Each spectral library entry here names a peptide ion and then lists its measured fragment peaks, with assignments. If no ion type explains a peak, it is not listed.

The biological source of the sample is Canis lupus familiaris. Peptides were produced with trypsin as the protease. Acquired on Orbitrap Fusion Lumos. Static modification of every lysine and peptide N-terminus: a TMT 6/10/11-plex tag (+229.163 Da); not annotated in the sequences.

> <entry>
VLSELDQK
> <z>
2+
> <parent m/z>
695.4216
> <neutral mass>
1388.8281
Product m/z            RelativeIntensity [%]  label
230.17                 100                    cleaved tag
301.24                 25                     a1
329.24                 40                     b1
376.28                 29                     y1
442.32                 18                     b2
487.31                 8                      y2-NH3
504.34                 46                     y2
529.36                 7                      b3
619.36                 12                     y3
630.41                 7                      a4
640.39                 6                      b4-H2O
658.40                 18                     b4
732.45                 10                     y4
771.48                 11                     b5
861.49                 4                      y5
886.51                 43                     b6
948.52                 24                     y6
1014.57                6                      b7
1061.61                31                     y7
Confidence in the match: very high

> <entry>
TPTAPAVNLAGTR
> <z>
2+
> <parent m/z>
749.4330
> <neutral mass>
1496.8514
Product m/z            RelativeIntensity [%]  label
171.11                 2                      internal AV
175.12                 11                     y1
230.17                 58                     cleaved tag
268.17                 4                      internal PAV
303.22                 37                     a1
331.22                 49                     b1
382.21                 5                      internal PAVN
404.23                 3                      y4
438.24                 3                      internal PTAPA
495.29                 2                      internal PAVNL
501.32                 2                      a3
517.31                 3                      y5
529.32                 8                      b3
566.33                 3                      internal PAVNLA
572.36                 5                      a4
600.36                 15                     b4
631.35                 5                      y6
730.42                 4                      y7
768.45                 12                     b6
839.52                 2                      a7
867.51                 6                      b7
881.48                 2                      y9-NH3
898.51                 31                     y9
969.55                 10                     y10
981.56                 10                     b8
1070.60                9                      y11
1149.64                3                      y12-H2O
1150.62                3                      y12-NH3
1167.65                100                    y12
Confidence in the match: very high